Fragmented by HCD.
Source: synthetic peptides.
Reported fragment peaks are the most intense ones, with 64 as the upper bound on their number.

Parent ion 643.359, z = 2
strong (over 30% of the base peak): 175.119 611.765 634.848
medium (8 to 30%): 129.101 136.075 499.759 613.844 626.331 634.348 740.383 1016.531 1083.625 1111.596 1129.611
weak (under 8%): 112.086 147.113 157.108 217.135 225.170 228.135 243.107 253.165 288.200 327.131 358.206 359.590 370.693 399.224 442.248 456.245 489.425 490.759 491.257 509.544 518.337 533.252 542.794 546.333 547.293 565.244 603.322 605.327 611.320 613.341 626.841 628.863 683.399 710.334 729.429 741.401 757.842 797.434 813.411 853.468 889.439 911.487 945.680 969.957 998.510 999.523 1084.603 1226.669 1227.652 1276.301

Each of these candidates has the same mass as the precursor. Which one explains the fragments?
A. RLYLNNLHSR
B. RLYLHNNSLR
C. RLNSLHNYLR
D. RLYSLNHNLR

B, peptide RLYLHNNSLR. b and y ions matched in the spectrum: 9 for A, 17 for B, 7 for C and 8 for D.

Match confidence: 0.99
Interpreted peaks: 112.086 is Imm-R-NH3, 136.075 is Imm-Y, 157.108 is y_1-H2O, 175.119 is y_1, 253.165 is b_2-NH3, 288.200 is y_2, 358.206 is y_3-NH3, 370.693 is y_6^2+, 399.224 is b_6^2+, 456.245 is b_7^2+, 490.759 is b_8-H2O^2+, 491.257 is b_8-NH3^2+, 499.759 is b_8^2+, 546.333 is b_4, 547.293 is b_9-H2O^2+, 603.322 is y_5, 634.348 is precursor-H2O^2+, 634.848 is precursor-NH3^2+, 683.399 is b_5, 740.383 is y_6, 797.434 is b_6, 853.468 is y_7, 911.487 is b_7, 998.510 is b_8, 1016.531 is y_8, 1111.596 is b_9, 1129.611 is y_9